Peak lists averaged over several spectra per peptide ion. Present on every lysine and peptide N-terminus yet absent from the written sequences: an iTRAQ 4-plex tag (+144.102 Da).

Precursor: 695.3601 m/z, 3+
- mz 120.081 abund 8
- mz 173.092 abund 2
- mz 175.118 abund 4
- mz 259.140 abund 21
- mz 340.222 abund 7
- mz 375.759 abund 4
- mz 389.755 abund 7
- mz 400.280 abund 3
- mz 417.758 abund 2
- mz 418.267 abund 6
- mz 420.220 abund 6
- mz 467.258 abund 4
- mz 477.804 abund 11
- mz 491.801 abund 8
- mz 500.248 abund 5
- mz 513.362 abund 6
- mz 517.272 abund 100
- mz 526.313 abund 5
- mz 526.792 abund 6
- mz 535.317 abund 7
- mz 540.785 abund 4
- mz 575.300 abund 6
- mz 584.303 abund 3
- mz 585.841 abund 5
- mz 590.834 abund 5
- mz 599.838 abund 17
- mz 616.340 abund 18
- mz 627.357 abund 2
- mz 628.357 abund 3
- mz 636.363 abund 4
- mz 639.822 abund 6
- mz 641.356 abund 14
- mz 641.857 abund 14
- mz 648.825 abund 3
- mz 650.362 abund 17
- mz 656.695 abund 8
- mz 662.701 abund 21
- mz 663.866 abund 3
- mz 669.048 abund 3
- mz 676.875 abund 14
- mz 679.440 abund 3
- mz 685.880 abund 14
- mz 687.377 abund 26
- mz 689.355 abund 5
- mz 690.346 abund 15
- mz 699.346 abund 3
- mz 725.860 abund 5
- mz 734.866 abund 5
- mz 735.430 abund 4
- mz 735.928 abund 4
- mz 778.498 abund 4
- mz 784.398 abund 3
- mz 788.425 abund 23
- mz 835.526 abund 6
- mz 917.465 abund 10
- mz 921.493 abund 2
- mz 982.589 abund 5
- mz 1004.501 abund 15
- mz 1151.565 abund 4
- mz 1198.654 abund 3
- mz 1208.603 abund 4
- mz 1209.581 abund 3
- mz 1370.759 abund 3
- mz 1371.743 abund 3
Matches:
1. VRLPS(ph)VGFSETAVPGSTR (confidence 99%)
Mods: phosphorylation on S5 | Theoretical neutral mass: 2083.0585 Da | Backbone bonds with an ion: 12 of 17 | Protein match: Periaxin (Prx, O55103)
Peak assignments: 175.12 y1, 420.22 y4, 517.27 y5, 259.14 y5++, 616.34 y6, 687.38 y7, 788.43 y8, 917.47 y9, 1004.50 y10, 1151.57 y11, 1208.60 y12, 400.28 b2, 513.36 b3, 467.26 b7++, 540.79 b8++, 584.30 b9++, 648.83 b10++, 699.35 b11++, 734.87 b12++, 784.40 b13++, 500.25 y5-NH3, 679.44 b5-H3PO4, 340.22 b5-H3PO4++, 778.50 b6-H3PO4, 389.76 b6-H3PO4++, 835.53 b7-H3PO4, 418.27 b7-H3PO4++, 982.59 b8-H3PO4, 491.80 b8-H3PO4++, 535.32 b9-H3PO4++, 575.30 b9-H2O++, 1198.65 b10-H3PO4, 599.84 b10-H3PO4++, 639.82 b10-H2O++, 650.36 b11-H3PO4++, 690.35 b11-H2O++, 1370.76 b12-H3PO4, 685.88 b12-H3PO4++, 725.86 b12-H2O++, 662.70 precursor-H3PO4+++, 689.36 precursor-H2O+++, 173.09 internal TA, 120.08 immonium F, 1371.74 b12-H3PO4 13C

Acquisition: The sample was prepared from Mus musculus. Acquired with HCD fragmentation.